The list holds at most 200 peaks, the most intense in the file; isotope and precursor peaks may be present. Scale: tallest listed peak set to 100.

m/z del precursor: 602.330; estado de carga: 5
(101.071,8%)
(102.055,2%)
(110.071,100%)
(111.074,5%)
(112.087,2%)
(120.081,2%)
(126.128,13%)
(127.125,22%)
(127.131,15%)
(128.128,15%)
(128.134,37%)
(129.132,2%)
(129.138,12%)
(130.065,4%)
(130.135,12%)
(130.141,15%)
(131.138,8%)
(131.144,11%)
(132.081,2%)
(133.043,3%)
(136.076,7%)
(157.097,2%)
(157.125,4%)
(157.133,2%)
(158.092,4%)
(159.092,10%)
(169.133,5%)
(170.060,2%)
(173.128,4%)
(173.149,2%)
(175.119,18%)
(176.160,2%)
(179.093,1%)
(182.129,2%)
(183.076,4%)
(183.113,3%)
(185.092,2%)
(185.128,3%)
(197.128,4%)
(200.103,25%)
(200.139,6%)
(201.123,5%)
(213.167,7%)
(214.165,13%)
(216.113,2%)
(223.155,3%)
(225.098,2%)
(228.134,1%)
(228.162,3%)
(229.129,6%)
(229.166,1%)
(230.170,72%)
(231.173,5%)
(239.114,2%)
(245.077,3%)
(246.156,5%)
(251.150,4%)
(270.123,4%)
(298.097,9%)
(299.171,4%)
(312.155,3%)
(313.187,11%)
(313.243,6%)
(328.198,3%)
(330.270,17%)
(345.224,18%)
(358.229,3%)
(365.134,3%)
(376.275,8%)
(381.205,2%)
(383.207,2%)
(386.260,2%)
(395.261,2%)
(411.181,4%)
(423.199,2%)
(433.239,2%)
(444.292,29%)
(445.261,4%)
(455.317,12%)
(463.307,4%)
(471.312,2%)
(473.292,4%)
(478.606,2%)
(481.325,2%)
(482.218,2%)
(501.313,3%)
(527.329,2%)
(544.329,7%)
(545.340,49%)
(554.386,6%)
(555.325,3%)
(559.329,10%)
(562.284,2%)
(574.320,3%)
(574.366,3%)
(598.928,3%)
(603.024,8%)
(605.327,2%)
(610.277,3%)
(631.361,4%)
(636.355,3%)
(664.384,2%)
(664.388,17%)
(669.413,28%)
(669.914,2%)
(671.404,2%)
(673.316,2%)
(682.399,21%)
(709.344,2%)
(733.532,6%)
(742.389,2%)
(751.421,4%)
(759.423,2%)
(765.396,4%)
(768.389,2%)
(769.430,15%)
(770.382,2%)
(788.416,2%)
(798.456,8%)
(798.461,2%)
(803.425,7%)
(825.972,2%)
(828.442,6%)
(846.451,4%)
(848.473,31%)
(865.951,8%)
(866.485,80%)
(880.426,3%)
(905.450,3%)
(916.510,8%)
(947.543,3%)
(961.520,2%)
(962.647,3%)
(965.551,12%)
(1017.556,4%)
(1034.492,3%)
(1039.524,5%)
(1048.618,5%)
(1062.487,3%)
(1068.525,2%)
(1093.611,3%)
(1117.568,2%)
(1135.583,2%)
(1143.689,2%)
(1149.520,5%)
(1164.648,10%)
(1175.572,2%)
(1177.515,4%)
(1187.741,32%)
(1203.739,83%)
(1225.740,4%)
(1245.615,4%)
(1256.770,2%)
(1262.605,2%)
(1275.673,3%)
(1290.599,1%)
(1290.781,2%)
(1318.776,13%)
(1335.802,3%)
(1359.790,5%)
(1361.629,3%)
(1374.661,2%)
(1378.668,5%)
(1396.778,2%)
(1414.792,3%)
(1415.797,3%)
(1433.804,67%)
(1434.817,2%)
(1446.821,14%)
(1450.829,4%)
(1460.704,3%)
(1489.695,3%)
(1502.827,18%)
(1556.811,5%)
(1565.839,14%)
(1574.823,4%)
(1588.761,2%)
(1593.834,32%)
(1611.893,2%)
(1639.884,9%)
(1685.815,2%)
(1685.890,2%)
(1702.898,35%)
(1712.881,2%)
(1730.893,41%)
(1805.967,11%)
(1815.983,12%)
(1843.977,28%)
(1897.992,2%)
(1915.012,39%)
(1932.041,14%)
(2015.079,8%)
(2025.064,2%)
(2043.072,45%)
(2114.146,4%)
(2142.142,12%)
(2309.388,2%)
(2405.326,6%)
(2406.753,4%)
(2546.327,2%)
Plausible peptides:
1) (tmt)-KPVDEYK(tmt)DC(cam)HLAQVPSHTVVAR 0.75
2) K(tmt)PVDEYK(tmt)DC(cam)HLAQVPSHTVVAR 0.25
Positional isomers that this scan does not fully resolve.
Protein's organism: Homo sapiens
Neutral mass: 3006.614 Da
Fragment annotation, taking the likeliest candidate: 175.119 y1, 246.156 y2, 345.224 y3, 444.292 y4, 545.340 y5, 682.399 y6, 769.430 y7, 866.485 y8, 965.551 y9, 1093.611 y10, 1164.648 y11, 1414.792 y13, 1574.823 y14, 455.317 b2, 228.162 b2^2, 554.386 b3, 669.413 b4, 798.456 b5, 961.520 b6, 1318.776 b7, 1433.804 b8, 478.606 b8^3, 1593.834 b9, 1730.893 b10, 865.951 b10^2, 1843.977 b11, 1915.012 b12, 2043.072 b13, 2142.142 b14, 158.092 y1-NH3, 229.129 y2-NH3, 328.198 y3-NH3, 527.329 y5-H2O, 664.388 y6-H2O, 751.421 y7-H2O, 848.473 y8-H2O, 947.543 y9-H2O, 574.320 y11-NH3^2, 1396.778 y13-H2O, 1556.811 y14-H2O, 788.416 b9-H2O^2, 1712.881 b10-H2O, 1897.992 b12-NH3, 2025.064 b13-H2O, 2546.327 b18-H2O, 330.270 a1, 1290.781 a7, 1565.839 a9, 1702.898 a10, 1815.983 a11, 2015.079 a13, 2114.146 a14, 598.928 parent-NH3^5, 157.097 internal-PS-CO, 157.133 internal-LA-CO, 169.133 internal-PV-CO, 173.128 internal-TV-CO, 183.113 internal-TV-H2O, 185.092 internal-PS, 185.128 internal-LA, 197.128 internal-PV, 200.103 internal-AQ, 200.139 internal-QV-CO, 201.123 internal-TV, 223.155 internal-HL-CO, 225.098 internal-SH, 228.134 internal-QV, 239.114 internal-HT, 245.077 internal-DE, 251.150 internal-HL, 298.097 internal-C(cam)H, 299.171 internal-AQV, 312.155 internal-PVD, 313.187 internal-LAQ, 411.181 internal-C(cam)HL, 423.199 internal-PSHT, 473.292 internal-K(tmt)D, 482.218 internal-C(cam)HLA, 636.355 internal-YK(tmt)D, 765.396 internal-DEYK(tmt), 770.382 internal-K(tmt)DC(cam)H, 101.071 immonium Q, 102.055 immonium E, 110.071 immonium H, 112.087 immonium R-NH3, 133.043 immonium C(cam), 136.076 immonium Y, 230.170 intact tag, 126.128 reporter, 127.125 reporter, 127.131 reporter, 128.128 reporter, 128.134 reporter, 129.132 reporter, 129.138 reporter, 130.135 reporter, 130.141 reporter, 131.138 reporter, 131.144 reporter, 111.074 immonium H 13C, 231.173 intact tag 13C, 1415.797 y13 13C, 1434.817 b8 13C

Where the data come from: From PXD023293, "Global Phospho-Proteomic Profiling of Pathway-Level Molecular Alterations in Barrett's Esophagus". This one is from Homo sapiens. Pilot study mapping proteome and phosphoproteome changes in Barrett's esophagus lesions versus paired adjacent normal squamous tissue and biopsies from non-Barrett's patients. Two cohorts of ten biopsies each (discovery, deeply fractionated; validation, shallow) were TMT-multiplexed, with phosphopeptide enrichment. Sample conditions: material: esophageal biopsy; multiplexed: Barrett's esophagus, paired adjacent normal and non-Barrett's control biopsies. Digestion protease: trypsin. MS/MS acquired on Q Exactive HF-X. Processing: isotope clusters collapsed and converted to charge 1; other peaks left as measured.